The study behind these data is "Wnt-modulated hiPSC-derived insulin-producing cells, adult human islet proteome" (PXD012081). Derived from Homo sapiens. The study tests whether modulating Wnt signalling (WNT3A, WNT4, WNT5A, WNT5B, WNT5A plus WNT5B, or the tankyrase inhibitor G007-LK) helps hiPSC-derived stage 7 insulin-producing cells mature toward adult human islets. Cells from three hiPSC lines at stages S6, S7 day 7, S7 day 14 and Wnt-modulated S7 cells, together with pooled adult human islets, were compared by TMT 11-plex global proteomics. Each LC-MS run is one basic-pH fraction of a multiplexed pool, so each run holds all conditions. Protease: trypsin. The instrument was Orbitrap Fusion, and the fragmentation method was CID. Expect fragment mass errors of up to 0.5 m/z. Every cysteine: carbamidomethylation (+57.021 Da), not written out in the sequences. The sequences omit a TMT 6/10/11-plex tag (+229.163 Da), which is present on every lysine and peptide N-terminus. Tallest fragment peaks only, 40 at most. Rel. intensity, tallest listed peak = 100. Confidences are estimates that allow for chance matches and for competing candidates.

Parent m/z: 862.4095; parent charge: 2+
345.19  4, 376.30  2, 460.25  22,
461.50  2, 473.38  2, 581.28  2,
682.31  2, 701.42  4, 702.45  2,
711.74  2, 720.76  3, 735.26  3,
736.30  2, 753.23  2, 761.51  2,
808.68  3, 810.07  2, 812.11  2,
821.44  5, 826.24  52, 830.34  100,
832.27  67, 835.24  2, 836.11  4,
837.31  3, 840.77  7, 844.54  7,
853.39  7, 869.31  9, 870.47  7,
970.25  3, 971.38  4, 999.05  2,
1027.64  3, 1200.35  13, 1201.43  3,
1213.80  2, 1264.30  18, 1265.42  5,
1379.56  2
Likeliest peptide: DN(deam)STMGYM(ox)MAK
Assignment confidence: 30%
Alternative assignments: DN(deam)STMGYMM(ox)AK (confidence 25%)
These differ only in where the modification sits.
Observed mass: 1722.804 Da
Ions assigned for the leading candidate: 345.19 b1 | 376.30 y1 | 460.25 b2 | 853.39 p-18^2+ | 971.38 a7